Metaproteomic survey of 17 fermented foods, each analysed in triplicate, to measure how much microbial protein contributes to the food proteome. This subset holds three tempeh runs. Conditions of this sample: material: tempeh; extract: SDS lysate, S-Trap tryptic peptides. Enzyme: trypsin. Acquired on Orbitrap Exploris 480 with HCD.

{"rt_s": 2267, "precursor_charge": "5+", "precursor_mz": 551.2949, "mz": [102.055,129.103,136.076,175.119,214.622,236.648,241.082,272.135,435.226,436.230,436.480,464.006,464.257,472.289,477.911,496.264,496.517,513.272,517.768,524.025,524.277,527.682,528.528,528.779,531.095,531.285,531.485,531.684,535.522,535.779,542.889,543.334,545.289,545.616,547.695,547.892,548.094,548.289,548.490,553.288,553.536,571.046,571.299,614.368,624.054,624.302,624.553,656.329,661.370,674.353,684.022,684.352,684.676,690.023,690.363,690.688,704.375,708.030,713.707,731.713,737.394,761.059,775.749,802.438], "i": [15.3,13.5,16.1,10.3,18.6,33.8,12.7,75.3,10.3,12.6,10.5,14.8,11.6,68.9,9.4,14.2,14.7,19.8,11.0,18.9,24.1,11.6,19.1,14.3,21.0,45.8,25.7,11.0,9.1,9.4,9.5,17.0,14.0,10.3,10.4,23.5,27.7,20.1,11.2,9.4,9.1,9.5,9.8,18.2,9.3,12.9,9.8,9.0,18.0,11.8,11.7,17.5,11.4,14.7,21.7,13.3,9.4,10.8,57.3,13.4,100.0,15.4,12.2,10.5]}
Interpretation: RRDDAPRPGQPGQGPRPAGTAAAPVRT
How sure: probable
Chemical formula: C114H190N44O36
Theoretical neutral mass: 2751.4389 Da
Mass error: -0.3 ppm
Explained intensity: 48%
Backbone bonds with an ion: 9 of 26
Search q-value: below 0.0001
Assigned peaks:
102.06 → y1-18
214.62 → b3^2
236.65 → y4^2
272.14 → b4^2
435.23 → b12^3
472.29 → y4
477.91 → b13^3
543.33 → y5
547.70 → prec-18^5
547.89 → prec-17^5
548.09 → prec-17^5 isotope
614.37 → y6
661.37 → y14^2
690.02 → b20^3
690.36 → b20^3 isotope
713.71 → b21^3
737.39 → b22^3
761.06 → b23^3
775.75 → y24^3
802.44 → y17^2